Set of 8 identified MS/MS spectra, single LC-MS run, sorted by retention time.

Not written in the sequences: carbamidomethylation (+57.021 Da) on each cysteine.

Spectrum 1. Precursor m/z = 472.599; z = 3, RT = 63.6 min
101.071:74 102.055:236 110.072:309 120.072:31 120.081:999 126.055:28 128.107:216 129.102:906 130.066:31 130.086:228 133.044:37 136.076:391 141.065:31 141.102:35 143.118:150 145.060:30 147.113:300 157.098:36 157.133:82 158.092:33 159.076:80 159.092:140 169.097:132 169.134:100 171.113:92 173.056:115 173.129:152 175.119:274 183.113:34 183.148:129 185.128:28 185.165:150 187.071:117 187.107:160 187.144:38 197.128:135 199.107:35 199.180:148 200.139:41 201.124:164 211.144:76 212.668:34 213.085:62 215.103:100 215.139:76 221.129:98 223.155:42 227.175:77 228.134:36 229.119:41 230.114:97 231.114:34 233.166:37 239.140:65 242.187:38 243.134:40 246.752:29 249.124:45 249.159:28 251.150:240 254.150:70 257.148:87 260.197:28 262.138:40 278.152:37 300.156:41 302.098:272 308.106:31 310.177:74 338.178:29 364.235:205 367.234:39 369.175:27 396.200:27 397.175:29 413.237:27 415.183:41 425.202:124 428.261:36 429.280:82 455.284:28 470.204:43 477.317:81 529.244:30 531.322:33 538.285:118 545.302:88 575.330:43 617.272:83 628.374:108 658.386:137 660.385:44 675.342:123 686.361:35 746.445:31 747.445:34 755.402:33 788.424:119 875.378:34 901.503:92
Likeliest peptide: LSSLNLTNQALNK (confidence 85%)
Formula: C60H106N18O21
From protein: C2 domain-containing protein 5 (C2CD5, Q86YS7)
Protein's organism: Homo sapiens
Identified fragments:
imm(Q): 101.071
y1-H2O: 129.102
y1-NH3: 130.086
y1: 147.113
a2: 173.129
b2-H2O: 183.113
b2: 201.124
b6: 628.374
y7: 788.424
y8: 901.503

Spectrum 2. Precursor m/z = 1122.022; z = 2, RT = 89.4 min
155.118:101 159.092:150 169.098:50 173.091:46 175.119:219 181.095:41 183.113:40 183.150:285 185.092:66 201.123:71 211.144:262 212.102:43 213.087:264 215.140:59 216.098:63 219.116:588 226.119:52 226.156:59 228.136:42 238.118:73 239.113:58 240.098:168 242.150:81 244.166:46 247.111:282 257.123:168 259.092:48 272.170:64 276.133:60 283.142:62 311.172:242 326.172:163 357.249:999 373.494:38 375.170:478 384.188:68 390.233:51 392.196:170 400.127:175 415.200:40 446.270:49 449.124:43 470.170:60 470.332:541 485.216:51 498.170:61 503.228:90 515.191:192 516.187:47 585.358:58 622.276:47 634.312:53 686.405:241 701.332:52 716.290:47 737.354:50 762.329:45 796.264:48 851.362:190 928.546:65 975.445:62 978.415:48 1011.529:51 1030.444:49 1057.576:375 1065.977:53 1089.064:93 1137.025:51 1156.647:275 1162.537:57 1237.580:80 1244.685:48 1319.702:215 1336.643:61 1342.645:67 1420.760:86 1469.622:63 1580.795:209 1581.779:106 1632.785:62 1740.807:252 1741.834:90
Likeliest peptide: M(+15.99)VQQCCTYVEEITDLPIK (confidence 99%)
Formula: C95H155N23O33S3
From protein: 26S proteasome non-ATPase regulatory subunit 12 (PSMD12, O00232)
Protein's organism: Homo sapiens
Identified fragments:
b2-CH4SO: 183.113
internal LP-CO: 183.150
internal LP: 211.144
internal IT: 215.140
a2: 219.116
internal VQ: 228.136
b2: 247.111
internal QQ: 257.123
internal EE: 259.092
b3-CH4SO: 311.172
internal DLP: 326.172
y3: 357.249
b3: 375.170
internal QCC: 449.124
y4: 470.332
b4-H2O: 485.216
b4: 503.228
y5: 585.358
y6: 686.405
y8: 928.546
y9: 1057.576
y10: 1156.647
y11: 1319.702
y12: 1420.760
y13: 1580.795
y14: 1740.807

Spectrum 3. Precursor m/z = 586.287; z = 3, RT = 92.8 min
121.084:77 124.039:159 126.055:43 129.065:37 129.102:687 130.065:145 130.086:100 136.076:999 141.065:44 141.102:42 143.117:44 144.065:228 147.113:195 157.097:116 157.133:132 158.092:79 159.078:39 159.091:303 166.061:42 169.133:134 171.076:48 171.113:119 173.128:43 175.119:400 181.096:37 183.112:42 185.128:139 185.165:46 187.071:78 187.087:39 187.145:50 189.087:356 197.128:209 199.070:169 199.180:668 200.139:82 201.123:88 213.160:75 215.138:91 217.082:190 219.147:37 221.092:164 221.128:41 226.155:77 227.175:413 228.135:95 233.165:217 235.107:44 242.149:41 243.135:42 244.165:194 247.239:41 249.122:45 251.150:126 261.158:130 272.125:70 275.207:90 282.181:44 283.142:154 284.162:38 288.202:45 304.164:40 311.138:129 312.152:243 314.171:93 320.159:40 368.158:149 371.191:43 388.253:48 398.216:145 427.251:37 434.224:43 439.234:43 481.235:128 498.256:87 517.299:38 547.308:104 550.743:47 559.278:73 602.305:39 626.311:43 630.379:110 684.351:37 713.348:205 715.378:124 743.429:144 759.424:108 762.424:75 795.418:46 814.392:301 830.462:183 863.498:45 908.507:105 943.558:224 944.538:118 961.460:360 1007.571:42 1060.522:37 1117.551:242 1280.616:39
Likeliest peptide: DTLFYGVFTSQWHR (confidence 99%)
Formula: C83H113N21O22
From protein: Semaphorin-4B (SEMA4B, Q9NPR2)
Protein's organism: Homo sapiens
Identified fragments:
imm(Y): 136.076
y1-NH3: 158.092
imm(W): 159.091
y1: 175.119
a2: 189.087
b2-H2O: 199.070
b2: 217.082
internal GVF: 304.164
b3-H2O: 312.152
internal YGV: 320.159
internal FYG: 368.158
y7 2+: 481.235
y3: 498.256
y9 2+: 559.278
y4: 626.311
y5: 713.348
y6: 814.392
y7: 961.460
y8: 1060.522
y9: 1117.551
y10: 1280.616

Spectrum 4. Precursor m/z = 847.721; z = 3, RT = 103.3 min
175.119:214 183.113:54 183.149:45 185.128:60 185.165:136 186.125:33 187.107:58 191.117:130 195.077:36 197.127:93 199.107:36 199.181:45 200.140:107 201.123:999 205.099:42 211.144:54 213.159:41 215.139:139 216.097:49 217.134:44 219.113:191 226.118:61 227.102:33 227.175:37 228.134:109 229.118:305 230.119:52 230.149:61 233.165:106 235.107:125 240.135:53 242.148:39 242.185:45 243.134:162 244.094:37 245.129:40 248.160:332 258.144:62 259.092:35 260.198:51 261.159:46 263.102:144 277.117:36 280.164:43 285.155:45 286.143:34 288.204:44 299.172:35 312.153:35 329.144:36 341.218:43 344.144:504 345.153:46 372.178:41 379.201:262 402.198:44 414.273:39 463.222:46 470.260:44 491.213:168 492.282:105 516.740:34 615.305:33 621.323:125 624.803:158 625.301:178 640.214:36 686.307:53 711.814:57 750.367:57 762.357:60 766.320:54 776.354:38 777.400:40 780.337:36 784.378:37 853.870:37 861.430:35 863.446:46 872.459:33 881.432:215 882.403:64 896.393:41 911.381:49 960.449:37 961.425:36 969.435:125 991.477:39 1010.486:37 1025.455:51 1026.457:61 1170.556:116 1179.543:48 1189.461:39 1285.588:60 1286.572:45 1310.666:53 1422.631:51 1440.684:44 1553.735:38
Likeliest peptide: DIDFLKEEEHDCFLEEIMTK (confidence 99%)
Formula: C111H169N25O39S2
From protein: Inosine-5'-monophosphate dehydrogenase 2 (IMPDH2, P12268)
Protein's organism: Homo sapiens
Identified fragments:
a2: 201.123
internal LE-CO: 215.139
internal IM-CO: 217.134
b2: 229.118
y2-H2O: 230.149
internal FL-CO: 233.165
internal DF-CO: 235.107
internal KE-H2O: 240.135
internal LK: 242.185
internal LE: 243.134
internal IM: 245.129
y2: 248.160
internal KE: 258.144
internal EE: 259.092
internal FL: 261.159
internal DF: 263.102
b3: 344.144
internal LEE: 372.178
y3: 379.201
b4: 491.213
y4: 492.282
y5: 621.323
b11 2+: 686.307
y11 2+: 711.814
y6: 750.367
b12 2+: 766.320
y12 2+: 776.354
b7: 861.430
y7: 863.446
b14 2+: 896.393
y15 2+: 969.435
b16 2+: 1025.455
y9: 1170.556
y10: 1285.588
y11: 1422.631

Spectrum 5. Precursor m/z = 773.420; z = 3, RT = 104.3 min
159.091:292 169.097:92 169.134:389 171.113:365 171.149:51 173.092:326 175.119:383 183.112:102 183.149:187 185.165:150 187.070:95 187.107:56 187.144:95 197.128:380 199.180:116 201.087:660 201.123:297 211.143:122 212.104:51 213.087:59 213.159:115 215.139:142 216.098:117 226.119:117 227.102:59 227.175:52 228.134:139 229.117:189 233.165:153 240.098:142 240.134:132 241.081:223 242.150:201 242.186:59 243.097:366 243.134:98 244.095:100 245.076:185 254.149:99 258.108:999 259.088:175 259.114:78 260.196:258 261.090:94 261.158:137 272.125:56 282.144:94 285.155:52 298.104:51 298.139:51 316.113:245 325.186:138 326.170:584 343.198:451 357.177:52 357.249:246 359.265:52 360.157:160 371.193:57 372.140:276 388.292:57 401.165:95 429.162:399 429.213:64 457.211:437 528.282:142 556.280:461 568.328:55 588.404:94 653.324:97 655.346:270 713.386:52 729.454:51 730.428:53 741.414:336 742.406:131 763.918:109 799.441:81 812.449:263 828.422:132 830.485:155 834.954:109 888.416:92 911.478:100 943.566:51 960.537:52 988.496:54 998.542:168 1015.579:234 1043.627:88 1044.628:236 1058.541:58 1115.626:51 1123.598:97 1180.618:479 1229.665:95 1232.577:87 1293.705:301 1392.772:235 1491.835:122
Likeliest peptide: AEGIPVEMVVIGDDSAFTVLKK (confidence 85%)
Formula: C104H172N24O33S
From protein: Triokinase/FMN cyclase (TKFC, Q3LXA3)
Protein's organism: Homo sapiens
Identified fragments:
a2: 173.092
b2: 201.087
b3-H2O: 240.098
b3: 258.108
internal PVE: 326.170
a4: 343.198
internal VEM: 360.157
b4: 371.193
y3: 388.292
internal IGDD: 401.165
internal PVEM: 457.211
internal PVEMV: 556.280
y5: 588.404
internal PVEMVV: 655.346
y10: 1123.598
y11: 1180.618
y12: 1293.705
y13: 1392.772
y14: 1491.835

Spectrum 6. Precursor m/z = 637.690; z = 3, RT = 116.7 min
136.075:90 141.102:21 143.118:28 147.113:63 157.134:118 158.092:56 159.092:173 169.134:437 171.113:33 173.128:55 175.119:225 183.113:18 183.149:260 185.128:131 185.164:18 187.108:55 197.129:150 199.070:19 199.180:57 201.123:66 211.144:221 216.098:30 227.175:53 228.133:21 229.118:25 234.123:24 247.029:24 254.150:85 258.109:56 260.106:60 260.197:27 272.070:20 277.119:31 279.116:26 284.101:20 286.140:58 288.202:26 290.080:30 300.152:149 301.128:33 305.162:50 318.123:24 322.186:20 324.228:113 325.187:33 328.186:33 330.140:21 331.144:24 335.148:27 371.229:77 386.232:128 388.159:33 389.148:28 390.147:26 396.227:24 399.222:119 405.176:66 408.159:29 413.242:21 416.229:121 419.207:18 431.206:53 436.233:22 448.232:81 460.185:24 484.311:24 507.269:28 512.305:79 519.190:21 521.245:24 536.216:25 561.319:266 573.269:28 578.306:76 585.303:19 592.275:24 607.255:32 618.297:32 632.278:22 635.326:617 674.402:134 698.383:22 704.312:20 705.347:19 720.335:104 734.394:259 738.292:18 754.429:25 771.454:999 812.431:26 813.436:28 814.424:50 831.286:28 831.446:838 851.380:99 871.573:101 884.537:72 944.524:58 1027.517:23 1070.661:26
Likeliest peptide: LADVLWNSQIPLLICR (confidence 99%)
Formula: C87H143N23O23S
From protein: NEDD8-activating enzyme E1 regulatory subunit (NAE1, Q13564)
Protein's organism: Homo sapiens
Identified fragments:
a2: 157.134
y1-NH3: 158.092
imm(W): 159.092
y1: 175.119
b2: 185.128
internal ADV: 286.140
b3: 300.152
y2-NH3: 318.123
internal IPL: 324.228
internal DVL: 328.186
internal NSQ: 330.140
y2: 335.148
a4: 371.229
y6 2+: 386.232
internal WNS: 388.159
b4: 399.222
y3-NH3: 431.206
y3: 448.232
a5: 484.311
b5: 512.305
y4: 561.319
y5: 674.402
b6: 698.383
y6-NH3: 754.429
y6: 771.454
b7: 812.431
y7: 884.537
b9: 1027.517

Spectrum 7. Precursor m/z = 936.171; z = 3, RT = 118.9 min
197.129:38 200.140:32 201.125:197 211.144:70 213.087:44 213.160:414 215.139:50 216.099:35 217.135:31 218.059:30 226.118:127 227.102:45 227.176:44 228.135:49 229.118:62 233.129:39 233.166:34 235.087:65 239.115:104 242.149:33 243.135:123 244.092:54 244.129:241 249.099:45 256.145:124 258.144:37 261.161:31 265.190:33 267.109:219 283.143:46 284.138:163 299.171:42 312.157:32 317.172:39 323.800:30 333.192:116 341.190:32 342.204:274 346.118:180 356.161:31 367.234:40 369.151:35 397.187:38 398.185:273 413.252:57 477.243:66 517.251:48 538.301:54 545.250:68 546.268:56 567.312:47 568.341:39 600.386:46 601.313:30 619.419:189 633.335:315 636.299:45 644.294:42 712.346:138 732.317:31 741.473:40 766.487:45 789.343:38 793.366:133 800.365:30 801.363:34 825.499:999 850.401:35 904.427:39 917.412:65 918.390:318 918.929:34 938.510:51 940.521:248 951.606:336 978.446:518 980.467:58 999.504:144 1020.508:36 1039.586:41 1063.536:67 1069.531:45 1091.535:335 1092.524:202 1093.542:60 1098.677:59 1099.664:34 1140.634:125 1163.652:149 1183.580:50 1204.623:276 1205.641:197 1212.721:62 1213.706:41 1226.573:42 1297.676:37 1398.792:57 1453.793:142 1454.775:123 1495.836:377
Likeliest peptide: VLEVTEEFGVHLAELTVDPQGALAIR (confidence 90%)
Formula: C126H204N32O40
From protein: Importin-9 (IPO9, Q96P70)
Protein's organism: Homo sapiens
Identified fragments:
b2: 213.160
internal GAL: 242.149
internal PQG: 283.143
internal VDP: 312.157
b3: 342.204
y8 2+: 413.252
internal PQGALA: 538.301
y6: 600.386
y8: 825.499
y9: 940.521
y10: 1039.586
y11: 1140.634
y24 2+: 1297.676
y14: 1453.793

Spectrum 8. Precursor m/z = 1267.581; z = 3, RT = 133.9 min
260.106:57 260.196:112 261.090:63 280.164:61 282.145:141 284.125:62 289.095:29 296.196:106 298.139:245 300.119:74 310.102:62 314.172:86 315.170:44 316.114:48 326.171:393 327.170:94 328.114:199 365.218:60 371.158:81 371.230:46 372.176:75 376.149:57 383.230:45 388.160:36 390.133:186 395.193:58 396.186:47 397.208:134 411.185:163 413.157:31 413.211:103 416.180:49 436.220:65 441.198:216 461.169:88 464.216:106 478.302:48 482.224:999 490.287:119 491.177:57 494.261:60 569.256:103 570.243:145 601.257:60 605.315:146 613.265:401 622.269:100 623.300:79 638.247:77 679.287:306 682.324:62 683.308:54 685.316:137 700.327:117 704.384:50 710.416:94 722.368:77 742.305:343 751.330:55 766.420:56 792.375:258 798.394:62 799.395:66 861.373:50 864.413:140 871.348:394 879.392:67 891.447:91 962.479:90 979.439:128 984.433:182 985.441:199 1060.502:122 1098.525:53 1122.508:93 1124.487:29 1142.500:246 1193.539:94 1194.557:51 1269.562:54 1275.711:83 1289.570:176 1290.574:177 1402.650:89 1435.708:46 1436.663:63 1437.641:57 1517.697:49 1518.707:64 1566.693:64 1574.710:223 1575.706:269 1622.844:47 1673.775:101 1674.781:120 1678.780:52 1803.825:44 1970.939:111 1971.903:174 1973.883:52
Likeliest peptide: (-17.03)-QSELEPVVSLVDVLEEDEELENEACAVLGGSDSEK (confidence 90%)
Formula: C159H254N38O67S
From protein: Putative E3 ubiquitin-protein ligase UBR7 (UBR7, Q8N806)
Protein's organism: Homo sapiens
Identified fragments:
a3: 300.119
b3-H2O: 310.102
b3: 328.114
b4: 441.198
b5: 570.243
y6: 622.269
y7: 679.287
y8: 792.375
y9: 891.447
y10: 962.479
y11: 1122.508
y12: 1193.539
y16: 1678.780

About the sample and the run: The material is from Homo sapiens. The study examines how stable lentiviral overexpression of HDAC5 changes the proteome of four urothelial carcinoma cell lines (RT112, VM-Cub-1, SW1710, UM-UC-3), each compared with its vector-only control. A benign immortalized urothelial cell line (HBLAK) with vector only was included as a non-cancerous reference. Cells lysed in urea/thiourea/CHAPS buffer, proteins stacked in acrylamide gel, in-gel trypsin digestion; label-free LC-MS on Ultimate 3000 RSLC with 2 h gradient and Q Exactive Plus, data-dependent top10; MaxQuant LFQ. Recorded for this sample: strain: UM-UC-3; material: cultured cells; genotype: empty vector control; health: urothelial carcinoma; medium: DMEM GlutaMAX with 10% fetal calf serum. Digestion: trypsin. Dissociation method: HCD.